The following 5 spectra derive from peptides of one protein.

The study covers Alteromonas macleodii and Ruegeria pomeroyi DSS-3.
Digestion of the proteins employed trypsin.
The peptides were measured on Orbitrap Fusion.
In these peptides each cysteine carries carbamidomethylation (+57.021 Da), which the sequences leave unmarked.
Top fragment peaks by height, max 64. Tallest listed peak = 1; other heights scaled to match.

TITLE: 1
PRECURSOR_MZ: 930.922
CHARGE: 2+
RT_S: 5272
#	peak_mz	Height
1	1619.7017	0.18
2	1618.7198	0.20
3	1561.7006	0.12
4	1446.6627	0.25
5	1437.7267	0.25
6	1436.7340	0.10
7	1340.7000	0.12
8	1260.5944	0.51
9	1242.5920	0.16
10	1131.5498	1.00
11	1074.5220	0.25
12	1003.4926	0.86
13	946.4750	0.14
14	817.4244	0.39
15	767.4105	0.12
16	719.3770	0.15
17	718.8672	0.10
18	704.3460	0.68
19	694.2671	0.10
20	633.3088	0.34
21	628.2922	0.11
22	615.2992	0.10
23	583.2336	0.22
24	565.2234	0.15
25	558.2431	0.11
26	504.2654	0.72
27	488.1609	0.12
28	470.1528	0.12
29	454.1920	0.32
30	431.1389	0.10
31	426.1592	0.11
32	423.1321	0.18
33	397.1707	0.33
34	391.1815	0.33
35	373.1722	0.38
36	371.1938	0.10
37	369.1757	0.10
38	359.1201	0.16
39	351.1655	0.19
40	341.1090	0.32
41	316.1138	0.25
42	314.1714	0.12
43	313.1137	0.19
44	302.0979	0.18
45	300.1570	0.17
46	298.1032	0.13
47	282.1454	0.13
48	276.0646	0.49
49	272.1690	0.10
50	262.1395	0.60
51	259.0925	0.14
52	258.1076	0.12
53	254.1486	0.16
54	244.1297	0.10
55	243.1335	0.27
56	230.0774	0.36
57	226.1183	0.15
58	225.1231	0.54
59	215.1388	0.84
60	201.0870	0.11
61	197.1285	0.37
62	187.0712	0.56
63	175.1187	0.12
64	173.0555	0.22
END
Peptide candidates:
#1 ELGDGEEGAGEIAELEDK (confidence 99%)
Identified fragments:
m/z 173.0555: internal GD
m/z 187.0712: internal GE
m/z 201.0870: internal AE
m/z 215.1388: a2
m/z 225.1231: b2-18
m/z 230.0774: internal GDG
m/z 243.1335: b2
m/z 244.1297: y2-18
m/z 258.1076: internal EGA
m/z 259.0925: internal EE
m/z 262.1395: y2
m/z 282.1454: b3-18
m/z 298.1032: internal GEE-18
m/z 300.1570: b3
m/z 302.0979: internal DGE
m/z 314.1714: internal EIA
m/z 316.1138: internal GEE
m/z 359.1201: internal GDGE
m/z 371.1938: internal AGEI
m/z 373.1722: y3-18
m/z 391.1815: y3
m/z 397.1707: b4-18
m/z 431.1389: internal DGEE
m/z 454.1920: b5-18
m/z 504.2654: y4
m/z 583.2336: b6-18
m/z 615.2992: y5-18
m/z 633.3088: y5
m/z 704.3460: y6
m/z 817.4244: y7
m/z 946.4750: y8
m/z 1003.4926: y9
m/z 1074.5220: y10
m/z 1131.5498: y11
m/z 1242.5920: y12-18
m/z 1260.5944: y12
m/z 1446.6627: y14
m/z 1561.7006: y15
m/z 1618.7198: y16

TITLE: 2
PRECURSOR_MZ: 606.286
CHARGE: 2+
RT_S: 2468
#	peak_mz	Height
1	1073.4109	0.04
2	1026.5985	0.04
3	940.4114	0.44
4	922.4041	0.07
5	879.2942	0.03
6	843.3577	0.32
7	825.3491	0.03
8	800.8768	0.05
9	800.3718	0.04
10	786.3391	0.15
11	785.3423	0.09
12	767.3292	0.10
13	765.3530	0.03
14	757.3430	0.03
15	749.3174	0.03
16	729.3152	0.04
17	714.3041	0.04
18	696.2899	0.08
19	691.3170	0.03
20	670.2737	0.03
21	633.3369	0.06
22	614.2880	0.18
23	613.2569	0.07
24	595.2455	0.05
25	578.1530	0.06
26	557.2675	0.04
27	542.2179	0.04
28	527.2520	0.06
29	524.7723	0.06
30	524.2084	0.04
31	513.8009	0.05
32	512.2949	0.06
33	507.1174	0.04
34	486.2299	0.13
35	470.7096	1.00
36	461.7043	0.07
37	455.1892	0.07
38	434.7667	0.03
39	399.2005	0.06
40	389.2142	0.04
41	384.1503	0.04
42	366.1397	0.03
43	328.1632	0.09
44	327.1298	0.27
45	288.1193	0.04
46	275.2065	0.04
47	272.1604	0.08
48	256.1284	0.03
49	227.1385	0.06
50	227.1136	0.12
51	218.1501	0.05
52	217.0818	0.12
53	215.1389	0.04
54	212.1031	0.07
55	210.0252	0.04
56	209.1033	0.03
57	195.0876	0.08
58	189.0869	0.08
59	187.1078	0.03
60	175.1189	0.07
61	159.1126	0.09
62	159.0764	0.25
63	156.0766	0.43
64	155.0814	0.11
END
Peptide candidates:
#1 SALPGGDGASATAH (confidence 99%)
Identified fragments:
m/z 155.0814: internal PG
m/z 156.0766: y1
m/z 159.0764: b2
m/z 209.1033: y2-18
m/z 212.1031: internal PGG
m/z 227.1136: y2
m/z 272.1604: b3
m/z 327.1298: internal PGGD
m/z 328.1632: y3
m/z 384.1503: internal PGGDG
m/z 399.2005: y4
m/z 455.1892: internal PGGDGA
m/z 461.7043: y11-18(2+)
m/z 470.7096: y11(2+)
m/z 486.2299: y5
m/z 527.2520: y12(2+)
m/z 557.2675: y6
m/z 614.2880: y7
m/z 729.3152: y8
m/z 786.3391: y9
m/z 825.3491: y10-18
m/z 843.3577: y10
m/z 922.4041: y11-18
m/z 940.4114: y11

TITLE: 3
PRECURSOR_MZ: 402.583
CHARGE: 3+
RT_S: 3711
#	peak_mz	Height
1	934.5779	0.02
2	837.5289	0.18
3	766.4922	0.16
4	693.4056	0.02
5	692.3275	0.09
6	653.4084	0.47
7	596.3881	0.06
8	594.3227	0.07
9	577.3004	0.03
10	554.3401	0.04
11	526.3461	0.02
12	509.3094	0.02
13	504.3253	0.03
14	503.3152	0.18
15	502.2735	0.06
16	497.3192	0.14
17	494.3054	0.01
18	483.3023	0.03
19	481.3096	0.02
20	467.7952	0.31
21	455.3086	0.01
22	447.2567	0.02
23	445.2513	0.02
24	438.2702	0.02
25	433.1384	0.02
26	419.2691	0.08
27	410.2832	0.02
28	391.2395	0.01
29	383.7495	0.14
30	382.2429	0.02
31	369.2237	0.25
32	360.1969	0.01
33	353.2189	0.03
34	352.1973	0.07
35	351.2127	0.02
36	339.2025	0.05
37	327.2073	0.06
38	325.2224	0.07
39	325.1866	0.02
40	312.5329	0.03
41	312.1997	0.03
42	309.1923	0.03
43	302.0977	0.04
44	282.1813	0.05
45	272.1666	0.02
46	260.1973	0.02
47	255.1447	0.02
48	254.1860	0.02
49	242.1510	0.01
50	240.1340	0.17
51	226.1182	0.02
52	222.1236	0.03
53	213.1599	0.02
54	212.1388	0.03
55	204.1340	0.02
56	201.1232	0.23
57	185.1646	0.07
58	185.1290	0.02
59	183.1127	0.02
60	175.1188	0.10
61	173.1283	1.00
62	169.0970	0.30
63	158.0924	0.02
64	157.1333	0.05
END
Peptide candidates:
#1 SIAPAIGVKPPR (confidence 99%)
Identified fragments:
m/z 157.1333: internal IA-28
m/z 158.0924: y1-17
m/z 169.0970: internal AP
m/z 173.1283: a2
m/z 175.1188: y1
m/z 183.1127: b2-18
m/z 185.1290: internal IA
m/z 201.1232: b2
m/z 240.1340: internal APA
m/z 242.1510: internal AIG
m/z 255.1447: y2-17
m/z 282.1813: internal IAP
m/z 312.1997: y9(3+)
m/z 312.5329: y9(3+) iso1
m/z 325.2224: internal VKP
m/z 327.2073: y6(2+)
m/z 339.2025: internal PAIG
m/z 351.2127: y3-18
m/z 352.1973: y3-17
m/z 353.2189: internal IAPA
m/z 369.2237: y3
m/z 382.2429: internal GVKP
m/z 383.7495: y7(2+)
m/z 438.2702: internal PAIGV
m/z 497.3192: y4
m/z 503.3152: y10(2+)
m/z 596.3881: y5
m/z 653.4084: y6
m/z 766.4922: y7
m/z 934.5779: b10

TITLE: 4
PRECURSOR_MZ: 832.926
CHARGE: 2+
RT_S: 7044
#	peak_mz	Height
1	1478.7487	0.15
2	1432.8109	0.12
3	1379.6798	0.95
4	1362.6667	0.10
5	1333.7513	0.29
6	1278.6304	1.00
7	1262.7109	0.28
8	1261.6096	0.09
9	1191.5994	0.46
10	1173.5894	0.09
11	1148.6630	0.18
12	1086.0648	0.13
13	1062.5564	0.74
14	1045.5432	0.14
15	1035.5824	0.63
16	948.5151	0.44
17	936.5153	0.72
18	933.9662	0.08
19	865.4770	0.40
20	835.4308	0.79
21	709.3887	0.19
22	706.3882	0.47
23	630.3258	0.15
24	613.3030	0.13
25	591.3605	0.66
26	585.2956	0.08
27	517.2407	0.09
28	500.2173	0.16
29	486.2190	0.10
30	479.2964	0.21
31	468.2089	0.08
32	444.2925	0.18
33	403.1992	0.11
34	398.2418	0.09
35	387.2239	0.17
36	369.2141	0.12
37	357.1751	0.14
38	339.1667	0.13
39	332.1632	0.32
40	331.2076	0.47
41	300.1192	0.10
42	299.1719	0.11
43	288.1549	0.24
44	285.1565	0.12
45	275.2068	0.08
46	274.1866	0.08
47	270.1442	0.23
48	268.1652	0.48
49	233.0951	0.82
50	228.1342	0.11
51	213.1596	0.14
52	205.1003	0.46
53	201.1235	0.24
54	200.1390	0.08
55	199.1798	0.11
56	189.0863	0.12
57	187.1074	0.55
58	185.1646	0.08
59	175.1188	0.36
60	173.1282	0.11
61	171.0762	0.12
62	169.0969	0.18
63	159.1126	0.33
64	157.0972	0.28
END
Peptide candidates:
#1 VSVTSENLEDFLGVR (confidence 99%)
Identified fragments:
m/z 157.0972: internal GV
m/z 159.1126: a2
m/z 169.0969: b2-18
m/z 171.0762: internal TS-18
m/z 173.1282: internal VT-28
m/z 175.1188: y1
m/z 187.1074: b2
m/z 189.0863: internal TS
m/z 200.1390: internal NL-28
m/z 201.1235: internal VT
m/z 228.1342: internal NL
m/z 268.1652: b3-18
m/z 270.1442: internal SVT-18
m/z 274.1866: y2
m/z 288.1549: internal SVT
m/z 331.2076: y3
m/z 339.1667: internal ENL-18
m/z 357.1751: internal ENL
m/z 369.2141: b4-18
m/z 387.2239: b4
m/z 444.2925: y4
m/z 486.2190: internal ENLE
m/z 591.3605: y5
m/z 706.3882: y6
m/z 835.4308: y7
m/z 948.5151: y8
m/z 1062.5564: y9
m/z 1173.5894: y10-18
m/z 1191.5994: y10
m/z 1261.6096: y11-17
m/z 1278.6304: y11
m/z 1379.6798: y12
m/z 1478.7487: y13
Likely also present: TMVANLVAGVTEGFKK, charge 2, m/z 832.96; its peaks: b2 233.0951, y2 275.2068, b3 332.1632, b4 403.1992, y4 479.2964, b5 517.2407, b6 630.3258, y6 709.3887, y8 865.4770, y9 936.5153, y10 1035.5824, y11 1148.6630, y12 1262.7109, y13 1333.7513, y14 1432.8109

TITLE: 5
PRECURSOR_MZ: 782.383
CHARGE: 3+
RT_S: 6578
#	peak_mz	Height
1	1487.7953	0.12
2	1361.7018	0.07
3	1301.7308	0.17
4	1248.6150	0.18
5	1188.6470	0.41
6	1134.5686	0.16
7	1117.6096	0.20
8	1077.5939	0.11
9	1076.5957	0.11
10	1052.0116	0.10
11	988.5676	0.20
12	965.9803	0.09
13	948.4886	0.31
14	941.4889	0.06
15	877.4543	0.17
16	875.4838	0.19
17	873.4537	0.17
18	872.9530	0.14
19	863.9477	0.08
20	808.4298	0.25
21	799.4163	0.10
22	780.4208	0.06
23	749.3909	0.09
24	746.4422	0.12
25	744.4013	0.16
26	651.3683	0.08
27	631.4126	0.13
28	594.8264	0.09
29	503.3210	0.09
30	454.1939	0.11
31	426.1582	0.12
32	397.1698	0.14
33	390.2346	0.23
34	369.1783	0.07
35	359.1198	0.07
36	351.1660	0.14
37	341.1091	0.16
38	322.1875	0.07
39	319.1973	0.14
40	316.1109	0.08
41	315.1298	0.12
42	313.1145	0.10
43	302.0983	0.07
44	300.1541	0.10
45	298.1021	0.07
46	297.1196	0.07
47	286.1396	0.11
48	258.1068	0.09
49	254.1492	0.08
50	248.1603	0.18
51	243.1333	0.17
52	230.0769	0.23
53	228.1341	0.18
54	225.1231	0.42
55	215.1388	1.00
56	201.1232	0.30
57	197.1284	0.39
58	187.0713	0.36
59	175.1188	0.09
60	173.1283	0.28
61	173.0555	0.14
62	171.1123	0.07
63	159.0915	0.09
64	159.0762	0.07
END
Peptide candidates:
#1 ELGDGEEGAGEIAELEDKIAATK (confidence 99%)
Identified fragments:
m/z 159.0762: internal GE-28
m/z 171.1123: internal LG
m/z 173.0555: internal GD
m/z 187.0713: internal GE
m/z 215.1388: a2
m/z 225.1231: b2-18
m/z 230.0769: internal GDG
m/z 243.1333: b2
m/z 248.1603: y2
m/z 258.1068: internal EGA
m/z 286.1396: internal LGD
m/z 300.1541: b3
m/z 302.0983: internal DGE
m/z 315.1298: internal EGAG
m/z 319.1973: y3
m/z 359.1198: internal GDGE
m/z 390.2346: y4
m/z 397.1698: b4-18
m/z 454.1939: b5-18
m/z 503.3210: y5
m/z 594.8264: y11(2+)
m/z 631.4126: y6
m/z 651.3683: y12(2+)
m/z 744.4013: y14(2+)
m/z 746.4422: y7
m/z 808.4298: y16(2+)
m/z 863.9477: y17-18(2+)
m/z 872.9530: y17(2+)
m/z 873.4537: y17(2+) iso1
m/z 875.4838: y8
m/z 965.9803: y19(2+)
m/z 988.5676: y9
m/z 1052.0116: y21(2+)
m/z 1117.6096: y10
m/z 1188.6470: y11
m/z 1301.7308: y12
m/z 1487.7953: y14
Likely also present: TVINWAQNAEIFR, charge 2, m/z 781.41; its peaks: y1 175.1188, b2 201.1232, y2 322.1875, y6 749.3909, y7 877.4543, y8 948.4886, y9 1134.5686, y10 1248.6150, y11 1361.7018

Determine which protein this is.
Lon protease (lon, Q5LQ83, Ruegeria pomeroyi).

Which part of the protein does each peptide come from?
ELGDGEEGAGEIAELEDK (238-255), ELGDGEEGAGEIAELEDKIAATK (238-260), VSVTSENLEDFLGVR (565-579), SIAPAIGVKPPR (644-655), SALPGGDGASATAH (790-803).

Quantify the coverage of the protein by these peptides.
Of 803 residues, they cover 64 (8%).